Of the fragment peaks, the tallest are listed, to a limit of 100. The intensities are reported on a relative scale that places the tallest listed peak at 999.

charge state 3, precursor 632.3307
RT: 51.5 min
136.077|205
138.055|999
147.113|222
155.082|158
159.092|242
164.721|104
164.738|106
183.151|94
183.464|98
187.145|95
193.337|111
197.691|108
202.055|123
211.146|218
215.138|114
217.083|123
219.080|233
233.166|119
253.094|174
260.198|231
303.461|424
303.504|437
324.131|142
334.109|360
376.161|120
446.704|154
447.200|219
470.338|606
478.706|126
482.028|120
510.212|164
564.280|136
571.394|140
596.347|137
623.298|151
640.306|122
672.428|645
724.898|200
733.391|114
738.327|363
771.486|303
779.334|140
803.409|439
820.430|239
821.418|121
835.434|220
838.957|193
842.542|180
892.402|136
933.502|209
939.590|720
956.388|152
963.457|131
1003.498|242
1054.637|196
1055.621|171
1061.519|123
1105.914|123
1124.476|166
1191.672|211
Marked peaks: 147.113 -> y1 +K; 260.198 -> y2 +L; 187.145 -> y3^2+ +I; 470.338 -> y4 +P; 672.428 -> y6 +TT; 771.486 -> y7 +V; 842.542 -> y8 +A; 939.590 -> y9 +P; 1191.672 -> y11 +HD; 596.347 -> y11^2+; 724.898 -> y13^2+ +WA; 838.957 -> y15^2+ +DL; 219.080 -> b2 +AM(ox); 334.109 -> b3 +D; 956.388 -> b8; 478.706 -> b8^2+; 1124.476 -> b10 +PA; 155.082 -> b2-64; 892.402 -> b8-64; 324.131 -> internal AHD; 510.212 -> internal WAHD; 159.092 -> imm(W)
Assignment: AM(ox)DLWAHDPAVTTPILK, 99%
Mods: oxidation on M2; Chemical formula: C86H135N21O25S; Calculated mass: 1893.9659 Da; Cleavages seen: 12 of 16; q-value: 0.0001; Protein: Ran-binding protein 16 (Ranbp16, Q9GQN0); Position in protein: 752-768; Species: Drosophila melanogaster; Stretches of unproven order: A1-M2, W5-A6, H7-D8

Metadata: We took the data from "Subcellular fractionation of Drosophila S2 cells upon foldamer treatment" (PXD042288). Taxonomy: Drosophila melanogaster. The sample: material: cultured cells; medium: Schneider's Drosophila medium; time: 48 h. Proteins were proteolysed with trypsin. Peptides were fragmented with HCD and the spectra were recorded on Q Exactive HF.